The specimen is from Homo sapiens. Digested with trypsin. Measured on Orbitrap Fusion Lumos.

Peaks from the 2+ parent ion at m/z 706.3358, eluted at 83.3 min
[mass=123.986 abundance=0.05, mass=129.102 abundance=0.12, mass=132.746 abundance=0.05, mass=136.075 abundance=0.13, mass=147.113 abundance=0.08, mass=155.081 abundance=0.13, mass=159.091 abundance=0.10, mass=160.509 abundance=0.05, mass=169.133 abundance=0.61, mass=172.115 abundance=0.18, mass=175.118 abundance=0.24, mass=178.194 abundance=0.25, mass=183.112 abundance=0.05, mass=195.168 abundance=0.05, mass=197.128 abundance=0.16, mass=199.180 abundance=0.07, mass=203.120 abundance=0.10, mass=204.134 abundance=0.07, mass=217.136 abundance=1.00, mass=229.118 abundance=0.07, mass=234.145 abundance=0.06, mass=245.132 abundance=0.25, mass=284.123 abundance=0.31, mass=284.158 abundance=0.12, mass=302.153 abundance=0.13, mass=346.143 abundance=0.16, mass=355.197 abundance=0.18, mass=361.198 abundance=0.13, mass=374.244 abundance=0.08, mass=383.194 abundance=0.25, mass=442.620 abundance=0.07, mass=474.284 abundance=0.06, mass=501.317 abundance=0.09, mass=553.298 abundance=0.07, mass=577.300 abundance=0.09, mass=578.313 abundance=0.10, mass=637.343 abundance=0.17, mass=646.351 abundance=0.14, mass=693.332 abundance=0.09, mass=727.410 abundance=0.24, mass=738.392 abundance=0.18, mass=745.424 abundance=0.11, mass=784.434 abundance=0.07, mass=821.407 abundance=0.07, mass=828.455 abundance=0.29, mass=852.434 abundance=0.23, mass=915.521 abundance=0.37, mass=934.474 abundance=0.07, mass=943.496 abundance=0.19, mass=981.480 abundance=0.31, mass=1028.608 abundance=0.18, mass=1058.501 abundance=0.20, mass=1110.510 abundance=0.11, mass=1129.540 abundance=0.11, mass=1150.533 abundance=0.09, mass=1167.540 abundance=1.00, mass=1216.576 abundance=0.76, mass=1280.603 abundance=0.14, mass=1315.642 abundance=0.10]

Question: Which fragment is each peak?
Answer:
136.075 → imm. Y
159.091 → imm. W
175.118 → y1
217.136 → a2
245.132 → b2
302.153 → b3
361.198 → y2
474.284 → y3
637.343 → y4
738.392 → y5
852.434 → y6
981.480 → y7
1110.510 → y8
1167.540 → y9

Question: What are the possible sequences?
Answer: MLGEENTYLWR - 99%

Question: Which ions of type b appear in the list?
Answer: b2 and b3.

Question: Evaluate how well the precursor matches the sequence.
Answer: The deviation from the calculated m/z of 706.3374 is -2.2 ppm.

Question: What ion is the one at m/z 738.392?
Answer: The ion observed at m/z 738.392 is y5. It represents the last 5 residues (TYLWR), charge 1+.

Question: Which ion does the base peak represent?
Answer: The m/z 217.136 peak is a2, meaning the first 2 residues (ML), charge 1+, minus CO.